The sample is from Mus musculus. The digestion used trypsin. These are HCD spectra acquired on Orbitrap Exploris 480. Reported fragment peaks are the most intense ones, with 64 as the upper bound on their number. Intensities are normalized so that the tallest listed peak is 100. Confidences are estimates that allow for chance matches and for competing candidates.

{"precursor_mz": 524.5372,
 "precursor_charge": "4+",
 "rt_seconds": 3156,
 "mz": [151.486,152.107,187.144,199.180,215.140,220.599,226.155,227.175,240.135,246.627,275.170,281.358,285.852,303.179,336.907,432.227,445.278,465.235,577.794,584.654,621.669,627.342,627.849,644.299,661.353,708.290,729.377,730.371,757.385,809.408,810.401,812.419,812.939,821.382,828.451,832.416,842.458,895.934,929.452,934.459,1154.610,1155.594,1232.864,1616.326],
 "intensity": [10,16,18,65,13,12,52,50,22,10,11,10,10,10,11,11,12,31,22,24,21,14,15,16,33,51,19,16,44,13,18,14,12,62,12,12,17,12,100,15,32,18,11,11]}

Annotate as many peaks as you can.
y2 +QK = 275.170, y4 +VA = 445.278, y7 +EEE = 832.416, y8 +P = 929.452, y8^2+ = 465.235, y10 +PK = 1154.610, y11^2+ +V = 627.342, y14^2+ +EQI = 812.419, y15^3+ +K = 584.654, y17^3+ +TE = 661.353, b2 +LT = 215.140, b6 = 729.377, b7 +I = 842.458, a2 = 187.144, y11^2+ isotope = 627.849

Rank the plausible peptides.
LTEKEQIVPKPEEEVAQK (99%)

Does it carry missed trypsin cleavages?
1 left uncut: after K4.

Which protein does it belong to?
Large ribosomal subunit protein uL22 (Rpl17, Q9CPR4), residues 150 to 167; the same sequence is also encoded elsewhere (other genes: 1).

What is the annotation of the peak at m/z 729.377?
Peak at m/z 729.377, assigned b6: the first 6 residues (LTEKEQ), charge 1+.

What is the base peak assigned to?
m/z 929.452 is due to y8, that is, the last 8 residues (PEEEVAQK), charge 1+.